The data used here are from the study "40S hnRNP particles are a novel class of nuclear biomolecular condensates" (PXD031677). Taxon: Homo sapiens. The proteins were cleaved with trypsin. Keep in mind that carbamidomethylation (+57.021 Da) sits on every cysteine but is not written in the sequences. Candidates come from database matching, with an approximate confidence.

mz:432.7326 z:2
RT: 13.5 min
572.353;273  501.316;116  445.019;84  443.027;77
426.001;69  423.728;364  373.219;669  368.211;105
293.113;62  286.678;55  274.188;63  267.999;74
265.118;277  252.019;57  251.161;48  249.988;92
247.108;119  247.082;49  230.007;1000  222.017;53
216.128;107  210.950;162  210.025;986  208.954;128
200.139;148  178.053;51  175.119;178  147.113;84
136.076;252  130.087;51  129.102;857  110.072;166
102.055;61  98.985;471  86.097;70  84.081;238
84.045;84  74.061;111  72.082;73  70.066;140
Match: EYAKPTR [0.98]
Mods: none; Calculated monoisotopic mass: 863.4501 Da; Mass error: +0.6 ppm; Matched intensity: 37%; Bonds covered: 5 of 6; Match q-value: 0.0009; From protein: Heterogeneous nuclear ribonucleoprotein L (HNRNPL, P14866); Neutral mass: 863.451 Da; Peptide ends: one end was not made by the enzyme; Residues whose order the peaks leave open: P5-T6
Peak identities: y3 = 373.219 | parent-H2O^2 = 423.728 | a2 = 265.118 | y5 = 572.353 | imm. Y = 136.076 | imm. K-NH3 = 84.081 | y1 = 175.119 | imm. P = 70.066 | y4 = 501.316 | imm. T = 74.061 | y6^2 = 368.211 | imm. E-H2O = 84.045 | b2 = 293.113 | a1 = 102.055 | y5^2 = 286.678 | y4^2 = 251.161